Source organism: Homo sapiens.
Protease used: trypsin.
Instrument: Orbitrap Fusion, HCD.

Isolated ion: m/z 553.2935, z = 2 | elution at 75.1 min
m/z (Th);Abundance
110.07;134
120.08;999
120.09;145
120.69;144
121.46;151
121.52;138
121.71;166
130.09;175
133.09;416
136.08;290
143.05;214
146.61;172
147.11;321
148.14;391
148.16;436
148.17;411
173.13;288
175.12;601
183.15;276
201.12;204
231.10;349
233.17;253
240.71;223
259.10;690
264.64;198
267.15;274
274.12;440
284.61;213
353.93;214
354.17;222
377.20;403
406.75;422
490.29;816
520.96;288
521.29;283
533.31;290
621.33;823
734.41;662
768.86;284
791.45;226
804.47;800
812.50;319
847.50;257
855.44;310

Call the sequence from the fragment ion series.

For the precursor at m/z 553.2935 in charge state 2+, the neutral mass is 1104.572 Da.

y series, C-terminal residue first, counted from water plus a proton (19.018):
y1 175.12: +156.10 = R
y3 377.20: +202.08 = a gap consistent with A + M, or C + V, or T + T
y4 490.29: +113.09 = L/I
y5 621.33: +131.04 = M
y6 734.41: +113.08 = L/I
y7 847.50: +113.09 = L/I
Last y ion to MH+: 258.08 = tentatively E + E

Partial sequence: [258.08]LLML[202.08]R. L is written for L/I.

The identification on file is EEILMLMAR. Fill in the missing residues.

258.08: EE, 258.085 by calculation
202.08: MA, 202.078 by calculation
Whole peptide: calculated 1104.567 Da, measured 1104.572.

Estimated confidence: 90%
Assigned peaks: 175.12 y1 +R | 377.20 y3 +MA | 490.29 y4 +L | 621.33 y5 +M | 734.41 y6 +L | 847.50 y7 +I | 259.10 b2 +EE | 354.17 b3-H2O | 231.10 a2